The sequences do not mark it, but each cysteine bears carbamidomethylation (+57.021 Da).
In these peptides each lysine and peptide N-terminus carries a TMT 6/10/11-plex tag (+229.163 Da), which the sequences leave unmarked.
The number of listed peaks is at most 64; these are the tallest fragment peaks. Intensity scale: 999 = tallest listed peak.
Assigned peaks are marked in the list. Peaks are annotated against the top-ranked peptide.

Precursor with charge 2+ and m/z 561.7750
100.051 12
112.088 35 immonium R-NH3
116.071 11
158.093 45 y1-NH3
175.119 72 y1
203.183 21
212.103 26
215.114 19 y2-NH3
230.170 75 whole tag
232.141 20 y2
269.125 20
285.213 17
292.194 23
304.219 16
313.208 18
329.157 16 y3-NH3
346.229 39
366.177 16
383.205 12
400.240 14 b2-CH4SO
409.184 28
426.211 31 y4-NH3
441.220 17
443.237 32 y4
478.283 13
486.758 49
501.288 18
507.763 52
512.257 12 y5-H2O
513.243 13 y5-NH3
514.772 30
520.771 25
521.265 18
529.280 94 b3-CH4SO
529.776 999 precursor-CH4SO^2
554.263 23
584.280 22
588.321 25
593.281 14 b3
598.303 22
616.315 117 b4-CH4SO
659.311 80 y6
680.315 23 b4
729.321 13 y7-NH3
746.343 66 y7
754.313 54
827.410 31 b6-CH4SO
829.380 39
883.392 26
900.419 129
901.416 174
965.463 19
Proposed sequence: M[Oxidation]SESPNGR
ID confidence: secure
PTMs: oxidation on M1
Formula: C41[13C]4H76N13[15N]O17S
Share of listed intensity explained: 64%
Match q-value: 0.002
Protein's organism: Homo sapiens

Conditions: Species of origin: Homo sapiens. Cells lysed in RapiGest/HEPES, reduced (DTT), alkylated (iodoacetamide), two-step trypsin digestion, iST desalting, TMT-10plex labelling, high-pH reversed-phase fractionation; nanoLC C18 on Q Exactive Plus, DDA top-10. The protease used was trypsin. Fragmentation mode: HCD.